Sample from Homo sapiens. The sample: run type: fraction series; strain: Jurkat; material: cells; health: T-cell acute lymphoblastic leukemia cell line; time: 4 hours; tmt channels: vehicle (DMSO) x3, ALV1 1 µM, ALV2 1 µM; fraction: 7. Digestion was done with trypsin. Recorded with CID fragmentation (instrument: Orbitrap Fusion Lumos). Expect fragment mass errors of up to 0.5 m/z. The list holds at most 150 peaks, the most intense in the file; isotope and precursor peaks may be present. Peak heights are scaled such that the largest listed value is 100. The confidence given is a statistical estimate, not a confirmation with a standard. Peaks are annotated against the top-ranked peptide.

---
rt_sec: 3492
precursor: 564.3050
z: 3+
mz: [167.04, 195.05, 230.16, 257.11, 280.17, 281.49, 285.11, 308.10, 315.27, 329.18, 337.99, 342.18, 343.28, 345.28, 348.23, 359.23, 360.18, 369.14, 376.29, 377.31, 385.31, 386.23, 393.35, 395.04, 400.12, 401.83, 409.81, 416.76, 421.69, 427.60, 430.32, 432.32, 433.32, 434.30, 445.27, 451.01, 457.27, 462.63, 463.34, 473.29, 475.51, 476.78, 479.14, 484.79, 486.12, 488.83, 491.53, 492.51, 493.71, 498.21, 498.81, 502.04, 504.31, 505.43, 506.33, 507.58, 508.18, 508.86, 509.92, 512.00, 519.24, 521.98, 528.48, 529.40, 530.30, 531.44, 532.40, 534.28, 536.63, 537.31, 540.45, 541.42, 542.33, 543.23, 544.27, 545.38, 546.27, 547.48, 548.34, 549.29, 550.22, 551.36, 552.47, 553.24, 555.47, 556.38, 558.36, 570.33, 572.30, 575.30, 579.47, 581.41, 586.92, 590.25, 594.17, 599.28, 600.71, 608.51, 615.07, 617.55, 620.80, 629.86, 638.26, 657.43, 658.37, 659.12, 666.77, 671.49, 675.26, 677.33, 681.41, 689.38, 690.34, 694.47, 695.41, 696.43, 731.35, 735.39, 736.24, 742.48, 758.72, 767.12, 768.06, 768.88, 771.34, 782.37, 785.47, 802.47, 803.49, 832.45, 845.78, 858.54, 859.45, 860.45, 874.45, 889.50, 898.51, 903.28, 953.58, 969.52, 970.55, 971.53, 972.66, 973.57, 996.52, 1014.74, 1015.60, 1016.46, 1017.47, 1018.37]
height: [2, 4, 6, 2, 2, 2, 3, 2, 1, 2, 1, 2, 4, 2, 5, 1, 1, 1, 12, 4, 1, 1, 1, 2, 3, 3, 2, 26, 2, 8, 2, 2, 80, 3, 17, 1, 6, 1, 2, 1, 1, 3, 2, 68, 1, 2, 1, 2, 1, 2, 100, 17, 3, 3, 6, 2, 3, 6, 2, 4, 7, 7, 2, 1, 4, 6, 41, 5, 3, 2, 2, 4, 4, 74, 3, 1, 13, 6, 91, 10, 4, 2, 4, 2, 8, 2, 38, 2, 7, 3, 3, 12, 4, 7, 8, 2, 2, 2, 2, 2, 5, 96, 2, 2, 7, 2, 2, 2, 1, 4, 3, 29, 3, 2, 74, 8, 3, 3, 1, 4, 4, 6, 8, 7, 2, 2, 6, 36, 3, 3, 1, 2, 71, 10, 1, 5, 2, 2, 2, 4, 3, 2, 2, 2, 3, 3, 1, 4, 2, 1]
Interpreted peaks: 376.29 [y1]; 433.32 [y2]; 548.34 [y3]; 695.41 [y4]; 832.45 [y5]; 416.76 [y5²⁺]; 889.50 [y6]; 445.27 [y6²⁺]; 502.04 [y7²⁺]; 519.24 [b2]; 590.25 [b3]; 689.38 [b4]; 802.47 [b5]; 859.45 [b6]; 996.52 [b7]; 498.81 [b7²⁺]; 629.86 [b9²⁺]; 558.36 [prec-H2O³⁺]; 434.30 [y2 M+1]; 549.29 [y3 M+1]; 690.34 [b4 M+1]; 696.43 [y4 M+1]; 803.49 [b5 M+1]; 860.45 [b6 M+1]
Potential peptides:
#1 [+229.1629]-C[+57.0215]EAVIGHFN[+0.9840]GK[+229.1629] - near certain, 99%
Chemical formula: C69[13C]8H121N17[15N]2O21S; Explained intensity: 57%; Cleavages seen: 9 of 10; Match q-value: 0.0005; Measured neutral mass: 1689.893 Da; Residues whose order the peaks leave open: C1-E2